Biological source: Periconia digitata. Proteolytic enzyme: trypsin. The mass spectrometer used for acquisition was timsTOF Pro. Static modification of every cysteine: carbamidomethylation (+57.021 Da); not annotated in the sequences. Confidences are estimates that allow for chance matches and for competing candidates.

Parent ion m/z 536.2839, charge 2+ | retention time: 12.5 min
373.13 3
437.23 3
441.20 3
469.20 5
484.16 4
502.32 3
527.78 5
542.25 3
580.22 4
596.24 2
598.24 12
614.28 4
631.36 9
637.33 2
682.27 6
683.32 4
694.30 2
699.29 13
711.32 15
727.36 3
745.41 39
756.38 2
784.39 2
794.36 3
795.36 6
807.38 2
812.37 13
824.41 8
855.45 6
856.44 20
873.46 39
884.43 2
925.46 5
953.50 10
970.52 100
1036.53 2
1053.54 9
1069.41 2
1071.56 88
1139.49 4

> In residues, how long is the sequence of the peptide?
Length: 9 residues.

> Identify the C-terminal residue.
K, lysine.

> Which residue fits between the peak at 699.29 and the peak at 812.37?
Subtraction gives 113.08, which matches the residue mass of leucine or isoleucine (L/I) (113.08).

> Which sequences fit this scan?
TPQNEELIK
Confidence: 0.99
Also possible: n/a

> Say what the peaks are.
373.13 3 NEE internal
437.23 3 y7(2+)
441.20 3 b4
469.20 5 PQNE internal
484.16 4 ?
502.32 3 y4
527.78 5 p-NH3(2+)
542.25 3 ?
580.22 4 ?
596.24 2 ?
598.24 12 PQNEE internal
614.28 4 ?
631.36 9 y5
637.33 2 ?
682.27 6 ?
683.32 4 ?
694.30 2 ?
699.29 13 b6
711.32 15 PQNEEL internal
727.36 3 ?
745.41 39 y6
756.38 2 ?
784.39 2 ?
794.36 3 b7-H2O
795.36 6 b7-NH3
807.38 2 ?
812.37 13 b7
824.41 8 ?
855.45 6 y7-H2O
856.44 20 y7-NH3
873.46 39 y7
884.43 2 ?
925.46 5 b8
953.50 10 y8-NH3
970.52 100 y8
1036.53 2 ?
1053.54 9 ?
1069.41 2 ?
1071.56 88 p
1139.49 4 ?

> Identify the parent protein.
Uncharacterized protein (PDIGIT_LOCUS8130, A0A9W4UGS7), residues 57 to 65.